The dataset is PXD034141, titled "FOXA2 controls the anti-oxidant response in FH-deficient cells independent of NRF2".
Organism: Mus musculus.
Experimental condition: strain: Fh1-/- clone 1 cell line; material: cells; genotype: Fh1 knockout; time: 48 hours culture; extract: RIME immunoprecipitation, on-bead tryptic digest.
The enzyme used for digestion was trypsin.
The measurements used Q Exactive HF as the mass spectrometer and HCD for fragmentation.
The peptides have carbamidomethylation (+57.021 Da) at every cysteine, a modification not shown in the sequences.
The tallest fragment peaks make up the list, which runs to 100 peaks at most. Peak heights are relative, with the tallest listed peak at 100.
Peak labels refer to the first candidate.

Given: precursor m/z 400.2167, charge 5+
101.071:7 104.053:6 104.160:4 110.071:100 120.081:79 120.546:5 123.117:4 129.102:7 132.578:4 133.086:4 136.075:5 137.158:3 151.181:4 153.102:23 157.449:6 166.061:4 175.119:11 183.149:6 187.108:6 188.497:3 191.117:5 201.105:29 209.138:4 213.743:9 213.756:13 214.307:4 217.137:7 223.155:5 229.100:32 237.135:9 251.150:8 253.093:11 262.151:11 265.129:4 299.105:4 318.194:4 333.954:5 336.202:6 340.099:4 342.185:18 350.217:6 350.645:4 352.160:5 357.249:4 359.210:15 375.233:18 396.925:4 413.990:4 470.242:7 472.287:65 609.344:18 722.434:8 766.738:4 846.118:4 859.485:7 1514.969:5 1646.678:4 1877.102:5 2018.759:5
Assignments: y1 = 175.119, y2 = 262.151, y3 = 375.233, y4 = 472.287, y5 = 609.344, y6 = 722.434, y7 = 859.485, b2 = 229.100, b3 = 342.185, b4 = 470.242, a2 = 201.105, int. HV-CO = 209.138, int. HL-CO = 223.155, int. HV = 237.135, int. HL = 251.150, int. DH = 253.093, int. HVV = 336.202, int. VHL = 350.217, int. DHV = 352.160, Q immonium = 101.071, M immonium = 104.053, H immonium = 110.071, F immonium = 120.081
ID: PMIQAFDHVVHLHPLSR (0.99)
Formula: C91H141N27O22S
Calculated monoisotopic mass: 1996.0465 Da
Mass error: +0.3 ppm
Explained intensity: 70%
Backbone bonds with an ion: 10 of 16
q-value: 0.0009
Source protein: Nucleolar protein 6 (Nol6, Q8R5K4)
Position in protein: 471-487